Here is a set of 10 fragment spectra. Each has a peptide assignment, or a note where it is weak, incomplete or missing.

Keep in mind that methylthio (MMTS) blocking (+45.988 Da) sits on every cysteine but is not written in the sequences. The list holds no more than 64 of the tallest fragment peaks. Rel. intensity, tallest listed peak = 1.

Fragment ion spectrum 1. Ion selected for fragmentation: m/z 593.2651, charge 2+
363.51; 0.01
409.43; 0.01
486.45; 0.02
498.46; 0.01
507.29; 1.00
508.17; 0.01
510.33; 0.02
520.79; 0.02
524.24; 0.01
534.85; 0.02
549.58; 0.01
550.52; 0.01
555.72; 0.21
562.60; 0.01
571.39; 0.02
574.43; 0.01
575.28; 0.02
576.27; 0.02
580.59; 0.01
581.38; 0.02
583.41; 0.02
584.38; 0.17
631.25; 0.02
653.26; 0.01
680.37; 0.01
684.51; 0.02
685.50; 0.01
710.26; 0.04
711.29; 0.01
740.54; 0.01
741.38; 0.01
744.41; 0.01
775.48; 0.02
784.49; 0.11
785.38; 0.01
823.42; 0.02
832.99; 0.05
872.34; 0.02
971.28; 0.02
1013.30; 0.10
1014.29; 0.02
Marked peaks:
y9(2+): 507.29
p-18(2+): 584.38
y9: 1013.30
y9 iso1: 1014.29
Rank 1: ATPSCVAFSEK [tentative]

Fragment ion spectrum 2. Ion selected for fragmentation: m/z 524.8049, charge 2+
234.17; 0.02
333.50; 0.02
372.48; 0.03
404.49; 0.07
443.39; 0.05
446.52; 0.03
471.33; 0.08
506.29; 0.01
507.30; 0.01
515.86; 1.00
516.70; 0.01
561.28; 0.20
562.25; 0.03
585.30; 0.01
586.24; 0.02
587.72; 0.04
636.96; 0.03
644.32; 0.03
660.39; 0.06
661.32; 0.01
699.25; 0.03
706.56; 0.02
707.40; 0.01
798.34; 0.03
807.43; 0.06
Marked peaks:
y2: 234.17
y7(2+): 404.49
b4-17: 471.33
p-18(2+): 515.86
y5: 561.28
y5 iso1: 562.25
b5-18: 585.30
b5-17: 586.24
y6: 660.39
y6 iso1: 661.32
b6-17: 699.25
b7-17: 798.34
y7: 807.43
Rank 1: QLFVDLVSK [firm]
Elemental formula: C49H81N11O14 | Residues whose order the peaks leave open: Q1-L2, D5-V7, S8-K9

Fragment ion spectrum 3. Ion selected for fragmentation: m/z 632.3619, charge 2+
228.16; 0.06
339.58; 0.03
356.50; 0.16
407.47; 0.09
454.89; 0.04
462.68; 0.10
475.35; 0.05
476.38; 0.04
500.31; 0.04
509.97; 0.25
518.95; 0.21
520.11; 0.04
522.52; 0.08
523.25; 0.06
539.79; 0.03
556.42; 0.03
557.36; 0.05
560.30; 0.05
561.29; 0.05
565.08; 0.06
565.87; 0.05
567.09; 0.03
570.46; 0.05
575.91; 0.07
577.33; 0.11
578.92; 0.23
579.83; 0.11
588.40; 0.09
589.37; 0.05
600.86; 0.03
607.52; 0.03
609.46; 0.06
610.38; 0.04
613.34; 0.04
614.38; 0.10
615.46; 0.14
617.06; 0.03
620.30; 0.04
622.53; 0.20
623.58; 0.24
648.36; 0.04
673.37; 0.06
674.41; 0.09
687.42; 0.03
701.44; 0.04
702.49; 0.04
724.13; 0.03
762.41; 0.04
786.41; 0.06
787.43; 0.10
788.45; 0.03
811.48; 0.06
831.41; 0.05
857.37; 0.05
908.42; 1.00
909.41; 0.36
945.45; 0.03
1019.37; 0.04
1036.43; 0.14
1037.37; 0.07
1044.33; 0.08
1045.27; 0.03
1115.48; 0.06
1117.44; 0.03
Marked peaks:
b2: 228.16
y3: 407.47
y9(2+): 518.95
y5-17: 560.30
y5: 577.33
a5: 588.40
p-18(2+): 623.58
y6: 648.36
b6: 687.42
y7: 811.48
b8: 857.37
y8: 908.42
y8 iso1: 909.41
y9: 1036.43
y9 iso1: 1037.37
Rank 1: LNQPYAGIFLK [good]
Elemental formula: C61H94N14O15 | Protein match: Lon protease homolog, mitochondrial (BEMITA_LOCUS774, A0A9P0EYG1) | Residues: 155-165 | Residues whose order the peaks leave open: L1-N2, G7-I8, F9-K11

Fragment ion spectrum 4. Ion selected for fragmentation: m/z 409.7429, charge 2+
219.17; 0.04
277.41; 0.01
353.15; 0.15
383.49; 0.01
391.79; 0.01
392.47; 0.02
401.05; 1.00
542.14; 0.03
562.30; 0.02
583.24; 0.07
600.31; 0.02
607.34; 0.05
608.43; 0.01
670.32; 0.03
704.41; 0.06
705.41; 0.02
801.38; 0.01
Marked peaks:
y2: 219.17
p-18(2+): 401.05
y5: 562.30
b5-17: 583.24
b5: 600.31
b6-17: 670.32
Rank 1: QKFPVSL [tentative]

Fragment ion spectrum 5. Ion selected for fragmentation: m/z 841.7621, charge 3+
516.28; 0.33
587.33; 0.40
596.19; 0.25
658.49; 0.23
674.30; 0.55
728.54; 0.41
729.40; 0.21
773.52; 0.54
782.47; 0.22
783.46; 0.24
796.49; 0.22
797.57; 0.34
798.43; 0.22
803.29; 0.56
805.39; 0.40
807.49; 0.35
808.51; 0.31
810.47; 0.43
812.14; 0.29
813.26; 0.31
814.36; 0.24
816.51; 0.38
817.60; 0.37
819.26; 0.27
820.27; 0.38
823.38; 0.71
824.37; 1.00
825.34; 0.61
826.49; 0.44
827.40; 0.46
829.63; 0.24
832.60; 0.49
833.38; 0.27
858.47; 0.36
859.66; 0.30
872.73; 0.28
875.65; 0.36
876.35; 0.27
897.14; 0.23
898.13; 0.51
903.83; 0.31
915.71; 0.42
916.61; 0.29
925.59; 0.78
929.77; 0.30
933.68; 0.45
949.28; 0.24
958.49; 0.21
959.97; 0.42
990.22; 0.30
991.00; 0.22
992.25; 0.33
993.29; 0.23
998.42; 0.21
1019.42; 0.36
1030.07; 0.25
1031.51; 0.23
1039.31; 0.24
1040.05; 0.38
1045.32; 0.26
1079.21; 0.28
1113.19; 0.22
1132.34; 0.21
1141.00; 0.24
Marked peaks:
y4: 516.28
y5: 587.33
b6: 658.49
y6: 674.30
y7: 773.52
y14(2+): 805.39
b8: 858.47
y8: 872.73
b16(2+): 876.35
y16(2+): 898.13
b17(2+): 925.59
y17(2+): 933.68
a10: 958.49
y18(2+): 990.22
y9: 1019.42
Rank 1: NAFIVLAEGAEEMEFVVSADILR [firm]
Elemental formula: C113H179N27O36S | Residues whose order the peaks leave open: N1-V5, A10-E14, D20-R23

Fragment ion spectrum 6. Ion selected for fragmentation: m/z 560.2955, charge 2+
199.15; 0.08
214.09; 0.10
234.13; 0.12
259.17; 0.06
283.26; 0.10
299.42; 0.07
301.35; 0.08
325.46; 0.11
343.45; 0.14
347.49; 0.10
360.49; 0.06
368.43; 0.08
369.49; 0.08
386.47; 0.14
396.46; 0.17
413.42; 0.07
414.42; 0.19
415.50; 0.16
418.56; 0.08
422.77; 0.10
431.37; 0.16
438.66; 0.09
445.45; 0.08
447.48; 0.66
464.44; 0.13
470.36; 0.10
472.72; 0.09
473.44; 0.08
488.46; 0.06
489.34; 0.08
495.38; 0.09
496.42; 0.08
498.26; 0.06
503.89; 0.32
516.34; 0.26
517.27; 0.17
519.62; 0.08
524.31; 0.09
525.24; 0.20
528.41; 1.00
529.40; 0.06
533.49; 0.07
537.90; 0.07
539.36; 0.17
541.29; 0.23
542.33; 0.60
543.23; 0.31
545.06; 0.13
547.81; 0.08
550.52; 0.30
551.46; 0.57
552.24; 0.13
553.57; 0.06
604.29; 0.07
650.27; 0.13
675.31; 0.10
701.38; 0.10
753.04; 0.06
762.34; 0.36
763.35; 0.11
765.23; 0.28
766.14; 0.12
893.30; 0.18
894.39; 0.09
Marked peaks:
a2: 199.15
y7(2+): 447.48
b4: 470.36
y8(2+): 503.89
p-18(2+): 551.46
y5: 650.27
y6: 765.23
y6 iso1: 766.14
y7: 893.30
y7 iso1: 894.39
Rank 1: ILKDM(ox)QNNK [tentative]

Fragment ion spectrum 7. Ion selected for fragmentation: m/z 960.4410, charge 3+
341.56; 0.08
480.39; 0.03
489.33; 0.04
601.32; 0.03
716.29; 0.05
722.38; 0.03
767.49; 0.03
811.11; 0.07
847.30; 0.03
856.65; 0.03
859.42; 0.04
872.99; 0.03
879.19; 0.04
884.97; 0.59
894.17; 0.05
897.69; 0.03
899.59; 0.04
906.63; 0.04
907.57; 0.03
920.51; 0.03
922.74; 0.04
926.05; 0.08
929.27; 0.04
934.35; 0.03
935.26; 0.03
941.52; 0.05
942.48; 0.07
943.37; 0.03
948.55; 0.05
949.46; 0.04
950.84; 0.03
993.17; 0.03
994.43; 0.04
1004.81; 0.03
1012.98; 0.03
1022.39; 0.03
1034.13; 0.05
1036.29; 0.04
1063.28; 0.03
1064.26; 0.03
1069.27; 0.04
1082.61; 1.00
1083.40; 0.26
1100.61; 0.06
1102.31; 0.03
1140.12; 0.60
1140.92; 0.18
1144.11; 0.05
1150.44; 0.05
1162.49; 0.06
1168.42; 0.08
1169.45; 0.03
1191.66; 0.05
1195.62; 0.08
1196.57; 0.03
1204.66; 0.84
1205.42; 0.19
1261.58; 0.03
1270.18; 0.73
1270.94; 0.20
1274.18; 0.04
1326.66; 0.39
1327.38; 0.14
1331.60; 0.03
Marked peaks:
b5: 601.32
b6: 716.29
y16(2+): 941.52
y18(2+): 1034.13
y19(2+): 1082.61
y20(2+): 1140.12
y10: 1204.66
y22(2+): 1270.18
y23(2+): 1326.66
Rank 1: NILMEDPNANICEATALCLKEEQPK [good]
Elemental formula: C119H199N31O41S5 | Protein match: Saposin (BEMITA_LOCUS640, A0A9N9ZZJ1) | Residues: 817-841 | Residues whose order the peaks leave open: N1-I2, M4-E5, N8-A9, N10-T15, A16-K25

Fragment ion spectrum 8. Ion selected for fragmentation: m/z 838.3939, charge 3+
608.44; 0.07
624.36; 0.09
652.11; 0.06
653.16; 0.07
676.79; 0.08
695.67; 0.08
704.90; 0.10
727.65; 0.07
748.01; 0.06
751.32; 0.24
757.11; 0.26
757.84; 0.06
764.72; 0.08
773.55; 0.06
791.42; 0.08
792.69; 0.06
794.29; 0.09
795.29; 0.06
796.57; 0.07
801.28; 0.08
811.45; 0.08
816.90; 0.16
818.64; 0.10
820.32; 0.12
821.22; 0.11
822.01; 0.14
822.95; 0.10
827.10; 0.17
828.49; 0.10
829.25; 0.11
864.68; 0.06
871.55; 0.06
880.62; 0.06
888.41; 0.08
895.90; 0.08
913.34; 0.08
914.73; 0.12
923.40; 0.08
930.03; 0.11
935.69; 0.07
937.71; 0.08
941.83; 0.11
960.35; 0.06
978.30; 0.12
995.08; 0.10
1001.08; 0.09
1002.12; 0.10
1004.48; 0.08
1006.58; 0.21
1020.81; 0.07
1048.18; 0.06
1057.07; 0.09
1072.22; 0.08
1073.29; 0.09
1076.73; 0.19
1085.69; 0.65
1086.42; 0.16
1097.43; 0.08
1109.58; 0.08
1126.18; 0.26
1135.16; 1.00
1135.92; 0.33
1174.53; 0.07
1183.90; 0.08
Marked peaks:
b14(2+) or y20(3+): 757.11
y17(2+): 1006.58
y18(2+): 1057.07
b10 or y19-18(2+): 1076.73
y19(2+): 1085.69
y20(2+): 1135.16
b21(2+): 1183.90
Rank 1: IMVGTGEQLFDHIAQCLADFMK [firm]
Elemental formula: C110H173N27O32S4 | Residues whose order the peaks leave open: I1-M2, G6-M21

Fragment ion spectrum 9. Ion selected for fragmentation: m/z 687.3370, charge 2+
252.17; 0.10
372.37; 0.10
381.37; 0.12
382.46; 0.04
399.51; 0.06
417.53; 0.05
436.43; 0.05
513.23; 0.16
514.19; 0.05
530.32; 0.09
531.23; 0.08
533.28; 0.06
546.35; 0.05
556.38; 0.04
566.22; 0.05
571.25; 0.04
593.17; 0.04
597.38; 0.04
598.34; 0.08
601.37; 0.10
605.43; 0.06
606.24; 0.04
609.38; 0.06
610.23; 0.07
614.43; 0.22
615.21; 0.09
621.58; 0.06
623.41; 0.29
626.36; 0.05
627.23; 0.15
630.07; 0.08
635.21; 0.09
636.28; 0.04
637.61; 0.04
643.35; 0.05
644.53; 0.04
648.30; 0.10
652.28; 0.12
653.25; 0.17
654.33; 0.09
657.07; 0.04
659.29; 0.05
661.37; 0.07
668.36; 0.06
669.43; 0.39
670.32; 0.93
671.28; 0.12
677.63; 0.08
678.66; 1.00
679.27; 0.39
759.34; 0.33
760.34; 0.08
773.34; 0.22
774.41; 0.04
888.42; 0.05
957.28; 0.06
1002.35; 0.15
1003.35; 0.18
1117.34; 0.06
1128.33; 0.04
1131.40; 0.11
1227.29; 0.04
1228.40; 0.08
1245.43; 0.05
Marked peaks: no ion series assigned
Rank 1: none found

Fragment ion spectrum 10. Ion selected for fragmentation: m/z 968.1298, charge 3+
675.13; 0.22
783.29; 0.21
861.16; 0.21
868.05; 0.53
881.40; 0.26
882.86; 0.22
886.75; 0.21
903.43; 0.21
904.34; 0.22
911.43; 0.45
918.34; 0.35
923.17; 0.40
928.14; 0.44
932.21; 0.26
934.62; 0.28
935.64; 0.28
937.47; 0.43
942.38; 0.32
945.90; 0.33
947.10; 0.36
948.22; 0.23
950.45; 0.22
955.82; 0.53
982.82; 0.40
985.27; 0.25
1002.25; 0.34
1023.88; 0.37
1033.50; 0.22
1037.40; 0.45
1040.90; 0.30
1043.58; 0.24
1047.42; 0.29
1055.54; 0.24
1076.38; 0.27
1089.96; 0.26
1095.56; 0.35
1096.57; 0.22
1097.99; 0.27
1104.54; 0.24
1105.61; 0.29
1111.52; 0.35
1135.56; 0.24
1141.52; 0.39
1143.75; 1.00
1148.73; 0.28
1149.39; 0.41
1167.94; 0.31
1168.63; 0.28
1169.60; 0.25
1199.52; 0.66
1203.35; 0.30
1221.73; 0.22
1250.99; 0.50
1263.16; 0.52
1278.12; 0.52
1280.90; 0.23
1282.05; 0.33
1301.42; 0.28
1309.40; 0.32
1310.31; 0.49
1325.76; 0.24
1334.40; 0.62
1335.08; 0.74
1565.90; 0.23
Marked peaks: no ion series assigned
Rank 1: not identified

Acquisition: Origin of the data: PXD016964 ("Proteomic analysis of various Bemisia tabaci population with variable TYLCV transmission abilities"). The sample derives from Bemisia tabaci. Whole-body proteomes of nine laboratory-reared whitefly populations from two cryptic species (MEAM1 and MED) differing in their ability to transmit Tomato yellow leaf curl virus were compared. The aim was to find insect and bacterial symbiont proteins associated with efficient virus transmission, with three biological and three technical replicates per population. Sample conditions: material: whole adult insects; medium: cotton seedlings. For digestion, trypsin was used. Note that the instrument was LTQ Orbitrap Velos. Low-resolution MS/MS; allow 0.5 m/z on fragment masses.